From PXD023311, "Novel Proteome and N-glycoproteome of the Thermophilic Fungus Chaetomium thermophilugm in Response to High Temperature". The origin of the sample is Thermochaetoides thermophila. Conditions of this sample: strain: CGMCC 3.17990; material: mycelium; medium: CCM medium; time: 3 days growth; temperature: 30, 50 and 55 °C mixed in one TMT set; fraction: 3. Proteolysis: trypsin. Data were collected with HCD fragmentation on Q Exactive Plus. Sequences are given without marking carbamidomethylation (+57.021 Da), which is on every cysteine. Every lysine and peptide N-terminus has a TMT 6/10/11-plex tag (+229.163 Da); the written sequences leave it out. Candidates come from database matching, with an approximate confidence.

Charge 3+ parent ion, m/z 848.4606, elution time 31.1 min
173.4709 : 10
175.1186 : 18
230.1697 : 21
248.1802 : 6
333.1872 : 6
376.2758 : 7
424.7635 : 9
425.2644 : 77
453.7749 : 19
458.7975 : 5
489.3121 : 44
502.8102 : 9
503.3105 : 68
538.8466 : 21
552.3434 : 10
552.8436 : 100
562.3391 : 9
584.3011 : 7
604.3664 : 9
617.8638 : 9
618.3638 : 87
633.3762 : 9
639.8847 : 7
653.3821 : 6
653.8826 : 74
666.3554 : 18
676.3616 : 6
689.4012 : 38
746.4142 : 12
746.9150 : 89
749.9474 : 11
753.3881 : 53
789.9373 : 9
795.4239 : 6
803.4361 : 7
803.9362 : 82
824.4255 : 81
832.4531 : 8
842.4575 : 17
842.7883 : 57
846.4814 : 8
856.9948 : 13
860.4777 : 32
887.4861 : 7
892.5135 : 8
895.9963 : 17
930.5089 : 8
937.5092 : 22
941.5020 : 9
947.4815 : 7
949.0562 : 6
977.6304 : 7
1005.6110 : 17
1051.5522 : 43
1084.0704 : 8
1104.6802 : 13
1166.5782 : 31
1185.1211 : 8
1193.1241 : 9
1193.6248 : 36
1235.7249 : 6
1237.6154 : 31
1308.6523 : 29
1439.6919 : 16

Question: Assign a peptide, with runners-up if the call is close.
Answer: FKDGVVMAADNLASYGSLAR - 99%

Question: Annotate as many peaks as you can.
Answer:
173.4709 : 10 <none>
175.1186 : 18 <y1>
230.1697 : 21 <tag ion>
248.1802 : 6 <none>
333.1872 : 6 <none>
376.2758 : 7 <none>
424.7635 : 9 <none>
425.2644 : 77 <b3++>
453.7749 : 19 <b4++>
458.7975 : 5 <none>
489.3121 : 44 <none>
502.8102 : 9 <none>
503.3105 : 68 <b5++>
538.8466 : 21 <none>
552.3434 : 10 <none>
552.8436 : 100 <b6++>
562.3391 : 9 <none>
584.3011 : 7 <none>
604.3664 : 9 <none>
617.8638 : 9 <none>
618.3638 : 87 <b7++>
633.3762 : 9 <none>
639.8847 : 7 <none>
653.3821 : 6 <none>
653.8826 : 74 <b8++>
666.3554 : 18 <y6>
676.3616 : 6 <none>
689.4012 : 38 <b9++>
746.4142 : 12 <none>
746.9150 : 89 <b10++>
749.9474 : 11 <none>
753.3881 : 53 <y7>
789.9373 : 9 <none>
795.4239 : 6 <b11-NH3++>
803.4361 : 7 <none>
803.9362 : 82 <b11++>
824.4255 : 81 <y8>
832.4531 : 8 <none>
842.4575 : 17 <p-H2O+++>
842.7883 : 57 <p-NH3+++>
846.4814 : 8 <none>
856.9948 : 13 <none>
860.4777 : 32 <b12++>
887.4861 : 7 <b13-NH3++>
892.5135 : 8 <none>
895.9963 : 17 <b13++>
930.5089 : 8 <b14-H2O++>
937.5092 : 22 <y9>
941.5020 : 9 <none>
947.4815 : 7 <none>
949.0562 : 6 <none>
977.6304 : 7 <none>
1005.6110 : 17 <b5>
1051.5522 : 43 <y10>
1084.0704 : 8 <y19++>
1104.6802 : 13 <b6>
1166.5782 : 31 <y11>
1185.1211 : 8 <b19++>
1193.1241 : 9 <none>
1193.6248 : 36 <none>
1235.7249 : 6 <b7>
1237.6154 : 31 <y12>
1308.6523 : 29 <y13>
1439.6919 : 16 <y14>

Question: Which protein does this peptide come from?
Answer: Proteasome subunit beta (CTHT_0003730, G0RZP8, Chaetomium thermophilum), residues 48 to 67.

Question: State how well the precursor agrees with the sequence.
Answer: The computed m/z is 848.4613; the error is therefore -0.8 ppm.